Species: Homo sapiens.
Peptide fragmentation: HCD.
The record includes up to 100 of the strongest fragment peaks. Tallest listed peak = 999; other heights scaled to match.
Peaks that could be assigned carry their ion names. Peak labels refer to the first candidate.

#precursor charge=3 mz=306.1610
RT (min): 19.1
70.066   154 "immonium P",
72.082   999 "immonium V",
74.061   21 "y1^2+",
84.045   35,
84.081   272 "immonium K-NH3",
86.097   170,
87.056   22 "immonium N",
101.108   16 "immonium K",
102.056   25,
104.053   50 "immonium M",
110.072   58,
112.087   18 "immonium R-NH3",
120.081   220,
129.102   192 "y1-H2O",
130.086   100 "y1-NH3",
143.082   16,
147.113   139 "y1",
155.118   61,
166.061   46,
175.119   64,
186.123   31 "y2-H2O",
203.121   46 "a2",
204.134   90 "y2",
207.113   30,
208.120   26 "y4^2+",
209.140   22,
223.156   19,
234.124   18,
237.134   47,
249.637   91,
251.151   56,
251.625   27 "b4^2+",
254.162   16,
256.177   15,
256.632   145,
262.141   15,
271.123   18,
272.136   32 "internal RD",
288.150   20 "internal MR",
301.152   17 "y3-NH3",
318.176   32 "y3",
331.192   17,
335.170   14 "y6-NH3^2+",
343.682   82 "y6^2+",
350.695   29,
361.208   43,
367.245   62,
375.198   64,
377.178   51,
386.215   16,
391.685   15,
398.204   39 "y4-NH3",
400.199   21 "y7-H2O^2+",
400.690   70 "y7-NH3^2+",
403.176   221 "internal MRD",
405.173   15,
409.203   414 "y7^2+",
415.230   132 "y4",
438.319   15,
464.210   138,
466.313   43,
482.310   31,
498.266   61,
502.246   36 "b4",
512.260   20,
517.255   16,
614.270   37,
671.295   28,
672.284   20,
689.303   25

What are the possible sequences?
VMRDPNGK
Match confidence: 99%

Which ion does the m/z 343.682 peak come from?
For m/z 343.682, the assignment is y6^2+: the last 6 residues (RDPNGK), charge 2+.

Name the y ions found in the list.
y1, y2, y3, y4, y6 and y7.

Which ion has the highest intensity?
That's immonium V at m/z 72.082, in other words the immonium ion of valine.

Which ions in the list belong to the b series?
b4.